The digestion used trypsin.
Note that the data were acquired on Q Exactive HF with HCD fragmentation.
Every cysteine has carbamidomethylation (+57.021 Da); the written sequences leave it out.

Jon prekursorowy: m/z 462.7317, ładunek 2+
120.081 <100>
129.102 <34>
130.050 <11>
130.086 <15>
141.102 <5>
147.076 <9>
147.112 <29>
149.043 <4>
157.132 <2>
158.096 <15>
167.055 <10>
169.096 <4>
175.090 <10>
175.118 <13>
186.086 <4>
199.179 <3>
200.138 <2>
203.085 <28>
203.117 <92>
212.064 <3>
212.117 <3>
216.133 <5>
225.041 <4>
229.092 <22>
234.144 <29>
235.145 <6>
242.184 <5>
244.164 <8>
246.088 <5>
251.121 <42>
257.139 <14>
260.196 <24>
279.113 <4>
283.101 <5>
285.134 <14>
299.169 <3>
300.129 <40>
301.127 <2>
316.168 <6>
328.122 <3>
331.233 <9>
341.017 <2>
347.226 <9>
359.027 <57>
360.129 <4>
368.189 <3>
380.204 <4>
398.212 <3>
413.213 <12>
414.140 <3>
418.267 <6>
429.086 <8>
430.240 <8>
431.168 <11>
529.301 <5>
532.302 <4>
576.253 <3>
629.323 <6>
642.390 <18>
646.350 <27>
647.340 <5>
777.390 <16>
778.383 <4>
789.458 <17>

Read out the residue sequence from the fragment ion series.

Precursor at m/z 462.7317 and 2+, hence neutral mass 923.449 Da.

y ions read from the C-terminal end; the starting point is water plus a proton (19.018):
y1 147.112: +128.094 = K
y2 234.144: +87.032 = S
y3 347.226: +113.082 = L/I
y4 418.267: +71.041 = A
y5 532.302: +114.035 = N
y6 646.350: +114.048 = N
y7 777.390: +131.040 = M
From the last y ion to the intact peptide (MH+): 147.07 = F

It matches FMNNAISK, which is 923.453 Da by calculation. The ladders do not distinguish L from I.

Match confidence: confident
Fragment matches: 147.112 (y1), 234.144 (y2), 347.226 (y3), 418.267 (y4), 532.302 (y5), 646.350 (y6), 777.390 (y7), 279.113 (b2), 129.102 (y1-H2O), 130.086 (y1-NH3), 216.133 (y2-H2O), 629.323 (y6-NH3), 251.121 (a2), 299.169 (internal NAI), 300.129 (internal NNA), 413.213 (internal NNAI), 431.168 (internal MNNA), 120.081 (imm(F))